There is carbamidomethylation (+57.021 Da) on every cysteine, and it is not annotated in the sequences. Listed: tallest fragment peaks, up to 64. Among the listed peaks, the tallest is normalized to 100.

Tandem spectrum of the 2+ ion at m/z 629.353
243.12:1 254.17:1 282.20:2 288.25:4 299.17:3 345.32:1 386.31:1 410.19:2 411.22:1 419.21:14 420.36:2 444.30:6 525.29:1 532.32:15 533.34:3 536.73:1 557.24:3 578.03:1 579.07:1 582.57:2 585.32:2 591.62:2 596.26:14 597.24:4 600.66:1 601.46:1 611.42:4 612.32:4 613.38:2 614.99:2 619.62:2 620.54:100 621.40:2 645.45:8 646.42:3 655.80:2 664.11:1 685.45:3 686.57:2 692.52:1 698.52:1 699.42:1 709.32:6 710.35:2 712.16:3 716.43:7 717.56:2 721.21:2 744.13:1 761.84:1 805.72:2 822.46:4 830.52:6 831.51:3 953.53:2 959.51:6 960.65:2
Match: QGIENALLMLR [near certain]
Explained intensity: 77%; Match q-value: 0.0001; Species: Trypanosoma brucei; Precursor neutral mass: 1256.691 Da; Order not shown by the fragments: Q1-I3, L10-R11
Labelled peaks:
prec-H2O(2+)	620.54
y4	532.32
y3	419.21
b6-NH3	596.26
y5	645.45
y6	716.43
b7-NH3	709.32
y8	959.51
y7	830.52
y2	288.25
b8-NH3	822.46
b6-NH3+i	597.24
y5+i	646.42
y7+i	831.51
b3	299.17
y4+i	533.34
b9-NH3	953.53
b4-H2O	410.19
b3-NH3	282.20
b7-NH3+i	710.35
y3+i	420.36
y6+i	717.56
y8+i	960.65

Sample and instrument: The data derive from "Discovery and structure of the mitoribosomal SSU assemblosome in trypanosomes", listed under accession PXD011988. Sample species: Trypanosoma brucei brucei TREU927. Recorded for this sample: strain: TREU927; material: affinity-purified mitoribosomal small subunit assembly intermediate. Protease: trypsin. Analysis was carried out on LTQ Orbitrap Elite. Fragment tolerance: 0.5 m/z.